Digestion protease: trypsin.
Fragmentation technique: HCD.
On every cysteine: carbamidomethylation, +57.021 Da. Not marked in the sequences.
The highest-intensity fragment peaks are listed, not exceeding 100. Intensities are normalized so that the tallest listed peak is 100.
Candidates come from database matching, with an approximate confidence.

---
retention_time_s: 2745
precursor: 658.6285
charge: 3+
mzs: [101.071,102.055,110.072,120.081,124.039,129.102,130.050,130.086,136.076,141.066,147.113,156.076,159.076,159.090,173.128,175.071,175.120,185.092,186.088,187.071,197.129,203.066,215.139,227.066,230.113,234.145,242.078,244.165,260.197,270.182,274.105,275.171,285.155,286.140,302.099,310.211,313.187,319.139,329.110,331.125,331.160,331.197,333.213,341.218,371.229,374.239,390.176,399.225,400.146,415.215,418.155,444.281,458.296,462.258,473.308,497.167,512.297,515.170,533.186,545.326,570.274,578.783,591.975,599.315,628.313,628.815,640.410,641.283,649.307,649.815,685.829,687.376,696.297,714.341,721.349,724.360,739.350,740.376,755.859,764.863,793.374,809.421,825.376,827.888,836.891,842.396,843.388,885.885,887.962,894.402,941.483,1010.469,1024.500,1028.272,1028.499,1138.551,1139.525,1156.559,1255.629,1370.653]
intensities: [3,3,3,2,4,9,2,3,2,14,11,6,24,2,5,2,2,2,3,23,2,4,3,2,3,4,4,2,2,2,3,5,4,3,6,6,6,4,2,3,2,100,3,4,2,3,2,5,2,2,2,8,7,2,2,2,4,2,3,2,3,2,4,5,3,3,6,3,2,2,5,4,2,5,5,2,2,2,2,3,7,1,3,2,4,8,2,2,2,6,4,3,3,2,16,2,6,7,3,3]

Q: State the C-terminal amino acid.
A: Lysine [K].

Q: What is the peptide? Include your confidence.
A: GEDSGSADVQSVQDHESVK
Chance of being right: 99%

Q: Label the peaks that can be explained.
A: a2 (159.076), b2 (187.071), y9 (1028.499), y1 (147.113), y1-H2O (129.102), y7 (842.396), y10 (1156.559), y15²⁺ (793.374), y10-NH3 (1139.525), b3 (302.099), y17²⁺ (894.402), y5 (599.315), y13²⁺ (721.349), y12²⁺ (685.829), y6 (714.341), y16²⁺ (836.891), imm(E) (102.055), y3 (333.213), b6 (533.186), y11²⁺ isotope (628.815), a3 (274.105), y11²⁺ (628.313), int ADV (286.140), y14²⁺ (764.863), y1-NH3 (130.086), y10-NH3²⁺ (570.274), y12 (1370.653), imm(Q) (101.071), y11 (1255.629), int GSAD (331.125), y7-NH3 (825.376), imm(H) (110.072), y16-H2O²⁺ (827.888), b6-H2O (515.170), y14-H2O²⁺ (755.859), y10²⁺ (578.783), y17-NH3²⁺ (885.885), y4 (462.258), y10-H2O (1138.551)

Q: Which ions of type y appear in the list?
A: y1, y3, y4, y5, y6, y7, y9, y10, y11, y12, y13, y14, y15, y16 and y17.

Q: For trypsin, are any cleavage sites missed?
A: No site was missed.

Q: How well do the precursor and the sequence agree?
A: Calculated m/z: 658.6276; error: +1.3 ppm.